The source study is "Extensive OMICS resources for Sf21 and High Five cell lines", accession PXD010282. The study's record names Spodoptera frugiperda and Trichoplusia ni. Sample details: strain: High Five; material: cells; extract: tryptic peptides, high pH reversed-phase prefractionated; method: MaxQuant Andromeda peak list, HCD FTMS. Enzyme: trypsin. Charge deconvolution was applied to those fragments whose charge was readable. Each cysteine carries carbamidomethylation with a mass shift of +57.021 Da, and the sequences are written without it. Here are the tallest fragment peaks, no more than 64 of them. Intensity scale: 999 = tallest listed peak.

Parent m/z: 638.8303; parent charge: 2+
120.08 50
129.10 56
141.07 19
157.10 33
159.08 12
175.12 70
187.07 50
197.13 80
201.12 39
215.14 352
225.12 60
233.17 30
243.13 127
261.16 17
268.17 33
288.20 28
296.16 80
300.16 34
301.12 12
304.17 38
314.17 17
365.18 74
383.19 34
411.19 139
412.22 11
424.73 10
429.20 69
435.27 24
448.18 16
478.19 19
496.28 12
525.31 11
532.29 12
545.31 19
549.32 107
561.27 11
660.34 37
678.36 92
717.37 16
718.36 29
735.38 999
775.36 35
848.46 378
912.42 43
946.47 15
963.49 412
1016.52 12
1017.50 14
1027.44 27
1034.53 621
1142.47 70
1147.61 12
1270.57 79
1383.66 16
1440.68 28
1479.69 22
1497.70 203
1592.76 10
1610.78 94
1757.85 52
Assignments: y1 +R (175.12), y2 +I (288.20), y3 +F (435.27), y4 +N (549.32), y5 +E (678.36), y6 +G (735.38), y7 +I (848.46), y7++ (424.73), y8 +D (963.49), y9 +A (1034.53), y10 +L (1147.61), b2 +EL (243.13), b3 +A (314.17), b4 +D (429.20), y4-NH3 (532.29), y6-H2O (717.37), y6-NH3 (718.36), y8-NH3 (946.47), y9-H2O (1016.52), y9-NH3 (1017.50), b2-H2O (225.12), b3-H2O (296.16), b4-H2O (411.19), a2 (215.14), internal-AD-CO (159.08), internal-AD (187.07), internal-FI-CO (233.17), internal-FI (261.16), internal-LAD (300.16), internal-GEN (301.12), internal-GENF (448.18), imm F (120.08)
Proposed sequence: ELADIGENFIR
Estimated confidence: near certain
Also possible: none
Elemental formula: C56H89N15O19
Precursor mass error: +0.1 ppm
Intensity explained: 76%
Cleavages seen: 10 of 10
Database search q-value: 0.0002
Precursor neutral mass: 1275.646 Da